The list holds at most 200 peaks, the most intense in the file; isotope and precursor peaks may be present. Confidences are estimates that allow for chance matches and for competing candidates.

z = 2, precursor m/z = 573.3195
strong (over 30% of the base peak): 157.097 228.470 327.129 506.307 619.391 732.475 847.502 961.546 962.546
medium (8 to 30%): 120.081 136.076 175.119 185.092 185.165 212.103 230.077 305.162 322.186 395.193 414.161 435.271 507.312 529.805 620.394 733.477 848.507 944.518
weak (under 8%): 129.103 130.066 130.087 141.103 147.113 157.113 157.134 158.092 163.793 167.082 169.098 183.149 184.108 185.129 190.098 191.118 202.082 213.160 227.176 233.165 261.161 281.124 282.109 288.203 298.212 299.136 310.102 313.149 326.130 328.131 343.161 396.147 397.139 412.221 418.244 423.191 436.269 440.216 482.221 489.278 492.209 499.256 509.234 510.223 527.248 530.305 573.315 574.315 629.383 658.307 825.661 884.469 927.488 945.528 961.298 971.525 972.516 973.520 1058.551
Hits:
- SPNDLLALFR (confidence 99%)
Chemical formula: C52H84N14O15; Monoisotopic mass: 1144.6241 Da; Precursor mass error: +0.3 ppm; Intensity explained: 82%; Bonds covered: 9 of 9; From protein: Peroxidasin homolog (PXDN, Q92626); Organism: Homo sapiens; Measured neutral mass: 1144.624 Da; Order not fixed by the main ion series: none
Peaks accounted for:
- 175.119: y1
- 322.186: y2
- 435.271: y3
- 506.307: y4
- 619.391: y5
- 732.475: y6
- 847.502: y7
- 961.546: y8
- 529.805: y9²⁺
- 185.092: b2
- 299.136: b3
- 414.161: b4
- 527.248: b5
- 971.525: b9
- 158.092: y1-NH3
- 305.162: y2-NH3
- 418.244: y3-NH3
- 489.278: y4-NH3
- 944.518: y8-NH3
- 167.082: b2-H2O
- 281.124: b3-H2O
- 282.109: b3-NH3
- 396.147: b4-H2O
- 397.139: b4-NH3
- 509.234: b5-H2O
- 510.223: b5-NH3
- 157.097: a2
- 573.315: precursor²⁺
- 157.134: internal LA-CO
- 184.108: internal PN-CO
- 185.129: internal LA
- 202.082: internal ND-CO
- 212.103: internal PN
- 227.176: internal LL
- 230.077: internal ND
- 233.165: internal LF-CO
- 261.161: internal LF
- 298.212: internal LLA
- 327.129: internal PND
- 343.161: internal NDL
- 440.216: internal PNDL
- 120.081: F immonium
- 328.131: internal PND 13C
- 507.312: y4 13C
- 530.305: y9²⁺ 13C
- 620.394: y5 13C
- 733.477: y6 13C
- 848.507: y7 13C
- 945.528: y8-NH3 13C
- 962.546: y8 13C

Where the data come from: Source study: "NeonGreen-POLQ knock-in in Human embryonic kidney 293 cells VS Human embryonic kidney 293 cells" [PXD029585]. organism=Homo sapiens. The sample: strain: HEK-293T; material: nuclear extract; extract: mNeonGreen-Trap immunoprecipitation. Protein digestion was performed with trypsin. Acquisition: HCD on Orbitrap Exploris 480.